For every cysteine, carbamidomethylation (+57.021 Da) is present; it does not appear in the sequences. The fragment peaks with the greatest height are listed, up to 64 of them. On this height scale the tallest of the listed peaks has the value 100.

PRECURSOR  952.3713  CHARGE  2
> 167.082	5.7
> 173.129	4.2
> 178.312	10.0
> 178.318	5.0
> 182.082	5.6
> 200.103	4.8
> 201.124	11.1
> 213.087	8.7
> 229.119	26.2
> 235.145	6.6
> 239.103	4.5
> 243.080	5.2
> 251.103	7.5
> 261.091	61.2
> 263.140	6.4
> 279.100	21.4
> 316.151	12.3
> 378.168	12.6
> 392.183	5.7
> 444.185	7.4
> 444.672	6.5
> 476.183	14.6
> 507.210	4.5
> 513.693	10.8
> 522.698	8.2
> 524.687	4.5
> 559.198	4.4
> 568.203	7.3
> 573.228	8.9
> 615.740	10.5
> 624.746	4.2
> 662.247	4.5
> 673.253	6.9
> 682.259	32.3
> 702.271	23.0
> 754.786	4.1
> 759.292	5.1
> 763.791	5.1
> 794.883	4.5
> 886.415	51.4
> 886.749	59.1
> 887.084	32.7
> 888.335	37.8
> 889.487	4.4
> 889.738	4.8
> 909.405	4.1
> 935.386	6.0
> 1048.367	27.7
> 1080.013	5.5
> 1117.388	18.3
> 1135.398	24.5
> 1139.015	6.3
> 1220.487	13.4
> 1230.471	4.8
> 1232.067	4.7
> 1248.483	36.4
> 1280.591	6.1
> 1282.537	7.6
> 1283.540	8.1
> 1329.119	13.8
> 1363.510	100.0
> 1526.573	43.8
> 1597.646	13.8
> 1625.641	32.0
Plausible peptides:
* RGDDEEGECSIDYVEM (near certain)
Modified residues: only the fixed ones | Formula: C75H114N20O34S2 | Precursor error: +1.7 ppm | Protein match: Cytosolic 10-formyltetrahydrofolate dehydrogenase (ALDH1L1, O75891) | Position in protein: 396-411 | Organism: Homo sapiens | Order not shown by the fragments: R1-D4, E15-M16
Interpreted peaks:
- 1363.510: b12
- 261.091: y2-H2O
- 1526.573: b13
- 888.335: b8
- 1248.483: b11
- 682.259: b12^2
- 1625.641: b14
- 1048.367: b9
- 229.119: int ID
- 1135.398: b10
- 702.271: b6
- 279.100: y2
- 1117.388: b10-H2O
- 476.183: int CSID
- 1597.646: a14
- 1220.487: a11
- 378.168: y3
- 316.151: int SID
- 201.124: int SI
- 615.740: b11-H2O^2
- 573.228: b5
- 444.185: b4
- 568.203: b10^2
- 673.253: b12-H2O^2
- 235.145: int YV-CO
- 444.672: b8^2
- 263.140: int YV
- 392.183: int IDY
- 763.791: b13^2
- 759.292: b7
- 1230.471: b11-H2O
- 524.687: b9^2
- 507.210: int DYVE
- 559.198: b10-H2O^2
- 173.129: int SI-CO
- 624.746: b11^2
- 754.786: b13-H2O^2

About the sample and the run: Species sampled: Homo sapiens. Experimental condition: method: Orbitrap Fusion Lumos, chymotrypsin digest, EThcD. Digested with chymotrypsin. Fragmentation | HCD.